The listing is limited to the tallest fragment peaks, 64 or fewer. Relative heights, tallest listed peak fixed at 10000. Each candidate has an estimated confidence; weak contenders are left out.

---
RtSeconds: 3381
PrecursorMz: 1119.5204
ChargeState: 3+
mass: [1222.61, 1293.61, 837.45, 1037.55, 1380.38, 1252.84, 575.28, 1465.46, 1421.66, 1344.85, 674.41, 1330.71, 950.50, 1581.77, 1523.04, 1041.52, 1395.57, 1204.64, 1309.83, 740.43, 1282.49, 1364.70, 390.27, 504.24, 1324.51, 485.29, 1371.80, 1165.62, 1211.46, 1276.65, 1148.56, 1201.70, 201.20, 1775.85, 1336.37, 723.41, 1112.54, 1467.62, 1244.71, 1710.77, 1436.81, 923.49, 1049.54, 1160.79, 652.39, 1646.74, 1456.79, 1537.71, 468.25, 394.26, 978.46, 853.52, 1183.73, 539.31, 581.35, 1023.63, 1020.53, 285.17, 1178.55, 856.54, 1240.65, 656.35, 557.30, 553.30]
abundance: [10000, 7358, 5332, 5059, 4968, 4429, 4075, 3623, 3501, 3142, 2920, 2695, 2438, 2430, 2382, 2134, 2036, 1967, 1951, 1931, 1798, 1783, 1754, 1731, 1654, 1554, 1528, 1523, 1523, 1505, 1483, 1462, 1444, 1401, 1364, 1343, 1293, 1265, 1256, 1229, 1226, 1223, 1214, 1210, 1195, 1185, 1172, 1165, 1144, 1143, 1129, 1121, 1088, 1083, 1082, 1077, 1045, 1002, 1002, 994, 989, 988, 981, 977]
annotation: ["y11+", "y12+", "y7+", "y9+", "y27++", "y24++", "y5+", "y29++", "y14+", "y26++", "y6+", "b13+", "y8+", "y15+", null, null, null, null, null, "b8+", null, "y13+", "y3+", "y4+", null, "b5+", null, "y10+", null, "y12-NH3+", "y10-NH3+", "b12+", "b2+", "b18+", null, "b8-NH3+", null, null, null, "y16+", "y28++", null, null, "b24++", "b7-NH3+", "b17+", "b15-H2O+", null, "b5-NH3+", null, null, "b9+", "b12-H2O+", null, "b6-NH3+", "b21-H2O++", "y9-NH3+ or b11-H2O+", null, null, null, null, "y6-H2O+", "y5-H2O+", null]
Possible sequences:
1) AEINGLAALGKYEGSGDEC[Carbamidomethyl]GAAGQSLYVANHAY | high, 99%
Mods: carbamidomethylation on C19
Intensity explained: 74%
Bond coverage: 23 of 32
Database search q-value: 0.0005
Taxon: Pogona vitticeps
Observed mass: 3355.539 Da
Order not fixed by the main ion series: A1-E2, I3-N4, G10-Y12, G14-D17, H31-Y33

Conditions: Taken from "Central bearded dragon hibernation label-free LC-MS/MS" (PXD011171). The origin of the sample is Pogona vitticeps. Enzyme: trypsin. Mass spectrometer used: Orbitrap Fusion Lumos. The fragment scans are low resolution (about ±0.5 m/z).